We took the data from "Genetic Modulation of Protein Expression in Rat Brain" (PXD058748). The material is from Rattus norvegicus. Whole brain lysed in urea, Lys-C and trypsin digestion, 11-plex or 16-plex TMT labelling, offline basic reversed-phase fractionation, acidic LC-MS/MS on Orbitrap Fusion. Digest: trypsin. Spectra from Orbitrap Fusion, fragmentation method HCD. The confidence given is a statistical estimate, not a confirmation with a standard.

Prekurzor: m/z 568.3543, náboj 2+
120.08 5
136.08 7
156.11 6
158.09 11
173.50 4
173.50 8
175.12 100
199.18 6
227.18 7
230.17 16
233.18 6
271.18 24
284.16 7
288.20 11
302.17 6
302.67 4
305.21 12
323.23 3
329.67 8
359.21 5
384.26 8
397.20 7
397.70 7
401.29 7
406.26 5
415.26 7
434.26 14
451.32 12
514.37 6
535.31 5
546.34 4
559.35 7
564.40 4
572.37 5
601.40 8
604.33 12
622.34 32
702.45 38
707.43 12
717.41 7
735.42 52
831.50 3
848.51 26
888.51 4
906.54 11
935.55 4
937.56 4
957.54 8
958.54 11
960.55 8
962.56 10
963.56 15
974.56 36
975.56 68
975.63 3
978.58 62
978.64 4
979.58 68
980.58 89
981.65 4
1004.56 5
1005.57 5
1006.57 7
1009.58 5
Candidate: [TMTpro]-ETSLLLR
How sure: high
Mods: a TMTpro tag on the N-terminus
Molecular formula: C44[13C]7H91N11[15N]2O15
Monoisotopic mass: 1134.6933 Da
Error: +0.6 ppm
Share of listed intensity explained: 43%
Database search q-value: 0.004
Protein's organism: Rattus norvegicus
Marked peaks: 158.09 [y1-NH3], 175.12 [y1], 271.18 [y2-NH3], 284.16 [int TSL-H2O], 288.20 [y2], 302.17 [int TSL], 305.21 [cleaved tag], 384.26 [y3-NH3], 401.29 [y3], 406.26 [a1], 415.26 [int TSLL], 434.26 [b1], 514.37 [y4], 535.31 [b2], 559.35 [precursor-H2O++], 601.40 [y5], 604.33 [b3-H2O], 622.34 [b3], 702.45 [y6], 707.43 [a4], 717.41 [b4-H2O], 735.42 [b4], 848.51 [b5]